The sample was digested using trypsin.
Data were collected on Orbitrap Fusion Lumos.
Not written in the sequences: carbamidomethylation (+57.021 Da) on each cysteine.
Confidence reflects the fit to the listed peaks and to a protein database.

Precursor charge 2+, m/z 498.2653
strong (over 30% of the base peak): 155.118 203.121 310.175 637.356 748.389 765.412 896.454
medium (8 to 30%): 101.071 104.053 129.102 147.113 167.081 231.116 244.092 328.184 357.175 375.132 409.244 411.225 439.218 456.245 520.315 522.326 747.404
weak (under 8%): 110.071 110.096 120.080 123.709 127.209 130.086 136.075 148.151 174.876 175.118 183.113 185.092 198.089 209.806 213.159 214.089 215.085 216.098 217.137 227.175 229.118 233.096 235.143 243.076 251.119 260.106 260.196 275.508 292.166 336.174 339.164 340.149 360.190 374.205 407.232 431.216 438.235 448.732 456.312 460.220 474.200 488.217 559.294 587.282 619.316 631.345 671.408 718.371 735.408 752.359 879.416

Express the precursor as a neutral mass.
Evaluating 2 × (m/z − 1.00728) gives 994.516 Da.

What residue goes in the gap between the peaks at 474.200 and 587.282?
The spacing of 113.082 matches leucine or isoleucine (L/I), whose residue mass is 113.084.

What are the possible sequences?
1. VMQDIVYK: almost certain

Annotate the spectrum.
imm(Q): 101.071
imm(M): 104.053
y1-H2O: 129.102
y1-NH3: 130.086
imm(Y): 136.075
y1: 147.113
a2: 203.121
int. IV: 213.159
int. QD-CO: 216.098
int. DI: 229.118
b2: 231.116
int. QD: 244.092
int. MQ: 260.106
y2-H2O: 292.166
y2: 310.175
int. DIV: 328.184
int. QDI: 357.175
y6-H2O++: 374.205
int. MQD: 375.132
y3: 409.244
y7++: 448.732
int. QDIV: 456.245
b4: 474.200
int. MQDI: 488.217
y4: 522.326
b5: 587.282
y5: 637.356
y6-H2O: 747.404
y6-NH3: 748.389
y6: 765.412
y7: 896.454

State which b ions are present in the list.
b2, b4 and b5.

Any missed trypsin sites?
No missed cleavages.

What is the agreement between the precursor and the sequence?
Calculated m/z: 498.2652; error: +0.3 ppm.

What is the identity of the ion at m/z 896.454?
Peak at m/z 896.454, assigned y7: the last 7 residues (MQDIVYK), charge 1+.